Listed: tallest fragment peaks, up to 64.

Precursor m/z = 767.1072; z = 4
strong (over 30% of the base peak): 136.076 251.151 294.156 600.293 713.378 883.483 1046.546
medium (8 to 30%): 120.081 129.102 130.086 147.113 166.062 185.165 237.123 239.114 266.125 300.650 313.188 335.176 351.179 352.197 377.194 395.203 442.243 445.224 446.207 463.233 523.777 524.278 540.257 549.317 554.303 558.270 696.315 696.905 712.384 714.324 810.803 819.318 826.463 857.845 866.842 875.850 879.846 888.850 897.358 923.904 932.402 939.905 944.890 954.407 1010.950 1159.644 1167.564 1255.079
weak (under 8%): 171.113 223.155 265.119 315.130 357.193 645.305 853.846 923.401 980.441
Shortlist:
* [+43.0058]-IHTYSSPTFC[+57.0215]DHC[+57.0215]GSLLYGLIHQGMK	confident, 99%
PTMs: carbamylation on the N-terminus, carbamidomethylation on C10 and carbamidomethylation on C13; Chemical formula: C134H201N37O40S3; Matched intensity: 73%
What each peak is: imm. F at 120.081; a1 at 129.102; y1-NH3 at 130.086; imm. Y at 136.076; y1 at 147.113; int. GL at 171.113; int. IH-CO at 223.155; int. TY-CO at 237.123; int. HT at 239.114; int. IH at 251.151; int. TY at 265.119; int. HQ at 266.125; b2 at 294.156; y5(2+) at 300.650; y3 at 335.176; y6(2+) at 357.193; b3-H2O at 377.194; b3 at 395.203; y8(2+) at 442.243; y4-H2O at 445.224; y4-NH3 at 446.207; y4 at 463.233; y9(2+) at 523.777; y9(2+) 13C at 524.278; b4-H2O at 540.257; b4 at 558.270; y5 at 600.293; b5 at 645.305; y6 at 713.378; b6-H2O at 714.324; y7 at 826.463; b14(2+) at 853.846; y8 at 883.483; b15(2+) at 897.358; b16-H2O(2+) at 944.890; y9 at 1046.546; y10 at 1159.644

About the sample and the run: The sample was prepared from Homo sapiens. The protein sample was treated with trypsin for digestion. Ions fragmented via HCD.